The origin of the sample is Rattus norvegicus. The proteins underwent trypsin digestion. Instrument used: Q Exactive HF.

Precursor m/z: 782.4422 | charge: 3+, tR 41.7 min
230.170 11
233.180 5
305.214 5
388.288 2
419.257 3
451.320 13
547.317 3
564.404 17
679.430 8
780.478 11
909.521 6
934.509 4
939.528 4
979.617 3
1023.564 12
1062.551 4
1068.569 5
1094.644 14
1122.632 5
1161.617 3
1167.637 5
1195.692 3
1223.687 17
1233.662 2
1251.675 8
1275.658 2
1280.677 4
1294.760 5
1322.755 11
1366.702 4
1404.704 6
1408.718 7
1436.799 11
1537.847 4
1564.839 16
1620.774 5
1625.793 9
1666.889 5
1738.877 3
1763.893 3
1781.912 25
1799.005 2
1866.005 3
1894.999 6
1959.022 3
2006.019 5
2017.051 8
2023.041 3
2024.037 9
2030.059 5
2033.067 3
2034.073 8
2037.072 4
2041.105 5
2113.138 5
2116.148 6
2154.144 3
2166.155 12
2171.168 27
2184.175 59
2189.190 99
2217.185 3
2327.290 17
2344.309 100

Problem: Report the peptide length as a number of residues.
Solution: Residues: 12.

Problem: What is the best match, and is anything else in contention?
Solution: (tmtpro)-NQK(tmtpro)DEVNETDLK(tmtpro) (99%)

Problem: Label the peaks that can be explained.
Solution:
305.214	tag ion
419.257	b(1)
451.320	y(1)
547.317	b(2)
564.404	y(2)
679.430	y(3)
780.478	y(4)
909.521	y(5)
979.617	b(3)
1023.564	y(6)
1094.644	b(4)
1122.632	y(7)
1195.692	a(5)
1223.687	b(5)
1233.662	y(8)-H2O
1251.675	y(8)
1294.760	a(6)
1322.755	b(6)
1366.702	y(9)
1436.799	b(7)
1666.889	b(9)
1763.893	b(10)-H2O
1781.912	b(10)
1799.005	y(10)
1894.999	b(11)

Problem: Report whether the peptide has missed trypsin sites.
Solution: Missed cleavages: 1; C-terminal to K3.

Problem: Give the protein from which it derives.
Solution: Amino acid transporter heavy chain SLC3A2 (Slc3a2, Q794F9), residues 160 to 171.

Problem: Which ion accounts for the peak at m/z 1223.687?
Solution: The ion at m/z 1223.687 is b(5), corresponding to the first 5 residues (NQKDE), charge 1+.